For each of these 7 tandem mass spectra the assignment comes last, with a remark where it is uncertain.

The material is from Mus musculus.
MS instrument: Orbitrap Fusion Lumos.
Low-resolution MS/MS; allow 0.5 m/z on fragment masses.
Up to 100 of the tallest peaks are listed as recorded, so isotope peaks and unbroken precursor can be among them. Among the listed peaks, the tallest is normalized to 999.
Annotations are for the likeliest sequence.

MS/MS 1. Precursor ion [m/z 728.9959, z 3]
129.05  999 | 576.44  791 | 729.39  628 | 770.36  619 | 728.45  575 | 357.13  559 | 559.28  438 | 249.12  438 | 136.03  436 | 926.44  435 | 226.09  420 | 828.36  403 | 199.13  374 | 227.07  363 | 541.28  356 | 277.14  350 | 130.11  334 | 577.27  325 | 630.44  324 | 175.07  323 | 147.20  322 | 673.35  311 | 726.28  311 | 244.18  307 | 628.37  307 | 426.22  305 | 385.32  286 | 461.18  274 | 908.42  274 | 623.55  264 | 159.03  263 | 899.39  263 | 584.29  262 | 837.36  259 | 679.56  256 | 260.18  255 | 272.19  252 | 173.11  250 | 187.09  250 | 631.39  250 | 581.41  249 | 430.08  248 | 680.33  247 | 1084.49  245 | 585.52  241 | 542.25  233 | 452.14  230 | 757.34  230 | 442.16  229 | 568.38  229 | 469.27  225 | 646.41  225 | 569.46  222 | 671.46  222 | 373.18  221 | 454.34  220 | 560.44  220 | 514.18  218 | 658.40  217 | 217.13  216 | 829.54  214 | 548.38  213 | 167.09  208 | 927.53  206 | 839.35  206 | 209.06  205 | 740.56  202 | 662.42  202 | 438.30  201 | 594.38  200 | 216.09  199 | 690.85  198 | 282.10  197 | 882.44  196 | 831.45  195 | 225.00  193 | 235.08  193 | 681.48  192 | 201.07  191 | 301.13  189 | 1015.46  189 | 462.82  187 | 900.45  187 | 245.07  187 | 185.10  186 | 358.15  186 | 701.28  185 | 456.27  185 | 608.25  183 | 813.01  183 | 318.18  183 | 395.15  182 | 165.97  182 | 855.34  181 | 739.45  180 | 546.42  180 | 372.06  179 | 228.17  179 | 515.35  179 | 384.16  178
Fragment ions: none made
Leading candidate: no confident match

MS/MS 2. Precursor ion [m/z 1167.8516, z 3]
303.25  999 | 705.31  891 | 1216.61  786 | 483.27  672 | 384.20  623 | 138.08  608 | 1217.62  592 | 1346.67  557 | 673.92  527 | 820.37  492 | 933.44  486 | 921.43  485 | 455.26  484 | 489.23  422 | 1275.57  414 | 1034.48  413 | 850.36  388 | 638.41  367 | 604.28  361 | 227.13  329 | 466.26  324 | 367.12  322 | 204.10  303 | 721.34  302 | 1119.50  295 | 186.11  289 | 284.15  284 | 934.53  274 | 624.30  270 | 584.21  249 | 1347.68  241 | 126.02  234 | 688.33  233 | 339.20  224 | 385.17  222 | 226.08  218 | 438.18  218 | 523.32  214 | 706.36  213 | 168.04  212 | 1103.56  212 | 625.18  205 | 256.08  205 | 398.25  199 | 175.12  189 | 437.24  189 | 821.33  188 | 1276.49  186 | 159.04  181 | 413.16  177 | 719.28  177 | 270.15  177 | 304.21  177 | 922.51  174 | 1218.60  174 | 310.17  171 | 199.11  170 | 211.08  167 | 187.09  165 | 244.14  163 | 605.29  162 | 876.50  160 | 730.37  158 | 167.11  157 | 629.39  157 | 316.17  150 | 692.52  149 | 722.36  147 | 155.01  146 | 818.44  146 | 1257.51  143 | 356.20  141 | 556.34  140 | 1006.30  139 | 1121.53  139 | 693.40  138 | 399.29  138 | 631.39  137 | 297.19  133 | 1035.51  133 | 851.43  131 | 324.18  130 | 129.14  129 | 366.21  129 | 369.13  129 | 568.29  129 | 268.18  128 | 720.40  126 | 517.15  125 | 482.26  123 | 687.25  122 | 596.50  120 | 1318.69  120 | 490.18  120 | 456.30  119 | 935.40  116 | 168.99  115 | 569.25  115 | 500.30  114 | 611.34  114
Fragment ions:
y1 +R: 175.12
y2 +Q: 303.25
y4 +AD: 489.23
y5 +D: 604.28
y6 +D: 719.28
y7 +T: 820.37
y8 +L: 933.44
y9 +W: 1119.50
y10 +P: 1216.61
b2 +GK: 186.11
b12: 1346.67
b4-H3PO4: 398.25
b6-H3PO4: 624.30
b6-NH3: 705.31
b7-H3PO4: 721.34
b11-H3PO4++: 596.50
b3-H2O or b5++: 297.19
Imm-W: 159.04
y4 isotope: 490.18
y5 isotope: 605.29
b6-NH3 isotope: 706.36
y7 isotope: 821.33
y8 isotope: 934.53
y10 isotope: 1217.62
b12 isotope: 1347.68
Leading candidate: GKET[Phospho]PEPLVEEGPQSPEGESQPWLTDDADQR (0.95)
Precursor error: +2.1 ppm | Matched intensity: 36% | Protein's organism: Mus musculus

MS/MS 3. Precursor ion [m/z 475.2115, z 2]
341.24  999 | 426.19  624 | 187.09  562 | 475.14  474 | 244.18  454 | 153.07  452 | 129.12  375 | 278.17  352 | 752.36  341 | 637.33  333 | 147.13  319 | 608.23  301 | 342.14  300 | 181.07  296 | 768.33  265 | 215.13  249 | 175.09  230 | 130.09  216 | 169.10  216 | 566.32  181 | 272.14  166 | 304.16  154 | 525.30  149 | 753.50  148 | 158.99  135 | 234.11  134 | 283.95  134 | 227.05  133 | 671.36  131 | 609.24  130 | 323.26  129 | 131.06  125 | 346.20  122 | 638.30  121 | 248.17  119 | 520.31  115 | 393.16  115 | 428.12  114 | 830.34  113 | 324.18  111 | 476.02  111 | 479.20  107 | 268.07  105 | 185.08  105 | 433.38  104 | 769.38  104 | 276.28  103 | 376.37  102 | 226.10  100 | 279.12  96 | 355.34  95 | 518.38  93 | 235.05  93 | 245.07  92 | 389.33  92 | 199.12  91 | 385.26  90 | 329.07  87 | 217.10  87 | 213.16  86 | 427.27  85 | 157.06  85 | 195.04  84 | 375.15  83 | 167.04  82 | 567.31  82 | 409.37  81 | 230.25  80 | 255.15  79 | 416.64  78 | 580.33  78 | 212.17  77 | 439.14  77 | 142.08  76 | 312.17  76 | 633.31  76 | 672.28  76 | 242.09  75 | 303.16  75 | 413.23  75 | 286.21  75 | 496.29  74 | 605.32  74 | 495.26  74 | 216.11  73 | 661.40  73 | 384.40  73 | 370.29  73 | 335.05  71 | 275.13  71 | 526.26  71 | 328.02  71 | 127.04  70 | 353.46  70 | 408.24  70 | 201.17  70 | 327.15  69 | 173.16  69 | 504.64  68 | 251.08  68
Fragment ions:
y1 +R: 175.09
y2 +P: 272.14
y3 +G: 329.07
b2 +VD: 215.13
b3 +A: 286.21
y1-H2O: 157.06
y2-NH3: 255.15
y3-NH3: 312.17
y4-H2O: 408.24
y5-H3PO4: 495.26
y6-H3PO4: 566.32
y7-H3PO4: 637.33
y8-H3PO4: 752.36
b3-H2O: 268.07
b7-H3PO4: 580.33
a2: 187.09
y6-H3PO4 isotope: 567.31
y7-H3PO4 isotope: 638.30
y8-H3PO4 isotope: 753.50
Leading candidate: VDAAS[Phospho]PGPR (0.90) or DAGPPVAS[Phospho]R (0.05)
Precursor error: +1.9 ppm | Matched intensity: 21%

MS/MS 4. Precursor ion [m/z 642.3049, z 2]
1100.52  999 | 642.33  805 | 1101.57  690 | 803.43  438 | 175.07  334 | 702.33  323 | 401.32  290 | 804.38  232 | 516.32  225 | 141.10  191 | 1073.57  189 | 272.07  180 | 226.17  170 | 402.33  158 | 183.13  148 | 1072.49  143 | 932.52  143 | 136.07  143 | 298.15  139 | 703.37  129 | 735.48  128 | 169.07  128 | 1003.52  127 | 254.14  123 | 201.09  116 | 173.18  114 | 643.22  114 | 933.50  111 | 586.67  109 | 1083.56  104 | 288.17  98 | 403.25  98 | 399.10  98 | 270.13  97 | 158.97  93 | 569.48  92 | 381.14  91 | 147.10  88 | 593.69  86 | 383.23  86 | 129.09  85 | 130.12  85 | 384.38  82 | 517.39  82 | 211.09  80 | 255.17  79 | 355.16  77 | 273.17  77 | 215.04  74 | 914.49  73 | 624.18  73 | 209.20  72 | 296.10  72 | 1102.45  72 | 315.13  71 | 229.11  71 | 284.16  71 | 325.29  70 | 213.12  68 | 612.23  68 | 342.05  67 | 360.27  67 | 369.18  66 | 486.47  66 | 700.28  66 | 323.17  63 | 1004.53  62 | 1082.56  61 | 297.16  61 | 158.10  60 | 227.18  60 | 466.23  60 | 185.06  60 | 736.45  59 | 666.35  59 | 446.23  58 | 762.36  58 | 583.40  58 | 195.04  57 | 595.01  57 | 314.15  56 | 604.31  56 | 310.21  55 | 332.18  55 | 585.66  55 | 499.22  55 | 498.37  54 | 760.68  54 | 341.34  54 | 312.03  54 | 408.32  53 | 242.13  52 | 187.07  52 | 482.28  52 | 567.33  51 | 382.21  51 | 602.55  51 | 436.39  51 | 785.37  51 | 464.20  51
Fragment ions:
y1 +R: 175.07
y2 +L: 288.17
y3 +L: 401.32
y4 +D: 516.32
y5 +W: 702.33
y6 +T: 803.43
y7 +E: 932.52
y8 +A: 1003.52
y1-NH3: 158.10
y2-H2O: 270.13
y4-H2O: 498.37
y7-H2O: 914.49
y9-H3PO4: 1072.49
b2-H3PO4: 183.13
b3-H3PO4: 254.14
b7-H3PO4: 785.37
b4-H3PO4 or y3-H2O: 383.23
Imm-W: 158.97
y4 isotope: 517.39
y5 isotope: 703.37
y6 isotope: 804.38
y8 isotope: 1004.53
Leading candidate: LS[Phospho]AETWDLLR (0.99)
Precursor error: -0.5 ppm | Matched intensity: 29% | Protein's organism: Mus musculus

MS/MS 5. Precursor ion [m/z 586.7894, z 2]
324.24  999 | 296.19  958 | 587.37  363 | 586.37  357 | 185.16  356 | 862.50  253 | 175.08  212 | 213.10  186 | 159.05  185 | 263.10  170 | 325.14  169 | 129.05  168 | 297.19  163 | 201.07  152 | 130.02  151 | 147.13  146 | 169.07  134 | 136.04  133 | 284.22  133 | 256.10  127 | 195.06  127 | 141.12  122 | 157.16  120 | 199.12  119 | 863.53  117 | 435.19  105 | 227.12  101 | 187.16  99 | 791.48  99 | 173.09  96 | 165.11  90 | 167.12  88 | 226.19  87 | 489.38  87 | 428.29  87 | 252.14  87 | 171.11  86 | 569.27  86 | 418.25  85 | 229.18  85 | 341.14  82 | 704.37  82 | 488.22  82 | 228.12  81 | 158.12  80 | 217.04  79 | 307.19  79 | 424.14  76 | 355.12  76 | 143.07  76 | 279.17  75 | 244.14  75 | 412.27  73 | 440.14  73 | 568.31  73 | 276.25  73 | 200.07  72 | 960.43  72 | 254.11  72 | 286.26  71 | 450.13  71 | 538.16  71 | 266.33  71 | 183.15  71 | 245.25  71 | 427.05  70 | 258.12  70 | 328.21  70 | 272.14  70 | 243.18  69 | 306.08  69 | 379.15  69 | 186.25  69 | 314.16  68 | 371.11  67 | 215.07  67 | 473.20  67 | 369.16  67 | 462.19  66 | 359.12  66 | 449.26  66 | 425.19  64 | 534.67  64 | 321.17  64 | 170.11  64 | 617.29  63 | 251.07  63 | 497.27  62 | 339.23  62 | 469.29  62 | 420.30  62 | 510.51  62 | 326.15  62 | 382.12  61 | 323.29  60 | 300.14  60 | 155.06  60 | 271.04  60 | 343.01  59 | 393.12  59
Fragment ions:
y1 +R: 175.08
y3 +PY: 435.19
y8: 960.43
b2 +VL: 213.10
b3 +A: 284.22
b4 +S: 371.11
y1-H2O: 157.16
y2-NH3: 321.17
y3-NH3: 418.25
y5-H3PO4: 617.29
y6-H3PO4: 704.37
y7-H3PO4: 791.48
y8-H3PO4: 862.50
b2-H2O: 195.06
b5-H2O: 440.14
a2: 185.16
a3: 256.10
Imm-Y: 136.04
y8-H3PO4 isotope: 863.53
Leading candidate: VLASSLS[Phospho]PYR (0.85) or VLASS[Phospho]LSPYR (0.10)
Positional isomers that this scan does not fully resolve.
Precursor error: +0.3 ppm | Matched intensity: 21% | Protein's organism: Mus musculus

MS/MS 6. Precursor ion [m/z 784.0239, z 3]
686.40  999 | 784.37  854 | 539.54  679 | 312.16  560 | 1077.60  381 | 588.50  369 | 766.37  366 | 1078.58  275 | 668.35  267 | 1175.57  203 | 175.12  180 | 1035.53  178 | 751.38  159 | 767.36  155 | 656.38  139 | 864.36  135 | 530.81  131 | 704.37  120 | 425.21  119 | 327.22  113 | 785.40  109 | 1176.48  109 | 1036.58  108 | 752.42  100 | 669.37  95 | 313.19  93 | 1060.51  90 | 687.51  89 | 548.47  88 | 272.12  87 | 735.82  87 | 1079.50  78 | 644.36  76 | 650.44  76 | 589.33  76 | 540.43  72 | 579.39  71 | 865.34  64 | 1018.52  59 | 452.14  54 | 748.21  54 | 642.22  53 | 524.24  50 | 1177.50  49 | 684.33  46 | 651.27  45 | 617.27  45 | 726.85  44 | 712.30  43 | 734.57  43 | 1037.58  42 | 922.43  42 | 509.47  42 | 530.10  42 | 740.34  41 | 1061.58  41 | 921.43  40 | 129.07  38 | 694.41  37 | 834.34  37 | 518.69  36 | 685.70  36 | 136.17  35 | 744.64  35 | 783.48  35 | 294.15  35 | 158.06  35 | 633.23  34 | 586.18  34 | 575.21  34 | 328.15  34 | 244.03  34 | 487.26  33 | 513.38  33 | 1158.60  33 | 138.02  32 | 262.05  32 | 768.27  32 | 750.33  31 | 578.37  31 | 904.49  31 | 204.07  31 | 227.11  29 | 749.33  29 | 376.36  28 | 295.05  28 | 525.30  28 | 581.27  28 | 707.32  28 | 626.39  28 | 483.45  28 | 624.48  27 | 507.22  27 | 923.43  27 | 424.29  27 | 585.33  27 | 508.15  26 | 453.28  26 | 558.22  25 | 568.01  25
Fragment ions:
y1 +R: 175.12
y2 +H: 312.16
y3 +L: 425.21
y5 +M[Oxidation]N: 686.40
y8 +M[Oxidation]LM: 1077.60
b3 +VAT: 272.12
b7: 712.30
y5-H2O: 668.35
y8-NH3: 1060.51
y4 or y8++: 539.54
parent-H3PO4+++: 751.38
y5-H2O isotope: 669.37
y5 isotope: 687.51
y8-NH3 isotope: 1061.58
y8 isotope: 1078.58
Leading candidate: VATLDLVCET[Phospho]FM[Oxidation]LMM[Oxidation]NLHR via the M+1 peak (0.50) or VATLDLVCET[Phospho]FMLM[Oxidation]M[Oxidation]NLHR via the M+1 peak (0.40) or VATLDLVCET[Phospho]FM[Oxidation]LM[Oxidation]MNLHR via the M+1 peak (0.05)
Positional isomers that this scan does not fully resolve.

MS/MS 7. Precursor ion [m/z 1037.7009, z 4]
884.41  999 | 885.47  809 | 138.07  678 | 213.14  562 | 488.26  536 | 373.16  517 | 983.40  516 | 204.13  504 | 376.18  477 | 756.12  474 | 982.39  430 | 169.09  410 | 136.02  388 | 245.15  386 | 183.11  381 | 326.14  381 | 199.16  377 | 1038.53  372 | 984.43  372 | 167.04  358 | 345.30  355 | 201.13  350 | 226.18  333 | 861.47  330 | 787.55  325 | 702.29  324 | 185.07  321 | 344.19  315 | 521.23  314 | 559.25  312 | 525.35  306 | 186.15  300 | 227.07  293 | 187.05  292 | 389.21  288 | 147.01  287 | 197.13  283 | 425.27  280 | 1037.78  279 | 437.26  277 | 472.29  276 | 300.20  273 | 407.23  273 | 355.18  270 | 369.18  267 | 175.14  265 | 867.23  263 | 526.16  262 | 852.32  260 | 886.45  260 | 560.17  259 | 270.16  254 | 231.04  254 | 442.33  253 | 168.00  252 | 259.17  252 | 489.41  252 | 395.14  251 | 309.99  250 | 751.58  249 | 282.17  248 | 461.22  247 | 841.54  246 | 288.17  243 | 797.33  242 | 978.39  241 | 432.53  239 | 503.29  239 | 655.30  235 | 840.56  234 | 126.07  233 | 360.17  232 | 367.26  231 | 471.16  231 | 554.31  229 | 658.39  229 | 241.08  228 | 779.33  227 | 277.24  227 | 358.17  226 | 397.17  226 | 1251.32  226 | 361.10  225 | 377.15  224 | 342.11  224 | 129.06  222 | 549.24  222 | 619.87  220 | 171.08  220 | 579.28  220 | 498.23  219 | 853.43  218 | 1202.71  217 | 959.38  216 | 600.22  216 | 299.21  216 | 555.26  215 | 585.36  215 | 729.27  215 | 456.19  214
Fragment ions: none made
Leading candidate: no peptide assigned